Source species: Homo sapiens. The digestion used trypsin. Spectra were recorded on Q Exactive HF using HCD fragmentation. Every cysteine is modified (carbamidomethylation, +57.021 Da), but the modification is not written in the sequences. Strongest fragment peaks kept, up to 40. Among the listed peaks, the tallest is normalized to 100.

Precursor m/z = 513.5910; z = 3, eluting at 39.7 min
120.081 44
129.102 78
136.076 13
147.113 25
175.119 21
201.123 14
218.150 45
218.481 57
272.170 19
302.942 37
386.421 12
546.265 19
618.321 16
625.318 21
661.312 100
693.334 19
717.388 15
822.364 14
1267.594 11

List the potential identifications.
{"RPYEFEVERDAK": "confident, 99%"}

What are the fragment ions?
- imm. F, 120.08
- y1-H2O+, 129.10
- imm. Y, 136.08
- y1+, 147.11
- y2-NH3+, 201.12
- y2+, 218.15
- b4+, 546.27
- y5+, 618.32
- b10++, 661.31
- b5+, 693.33
- y6+, 717.39
- y10-H2O+, 1267.59

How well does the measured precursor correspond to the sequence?
-0.9 ppm, based on a calculated m/z of 513.5914.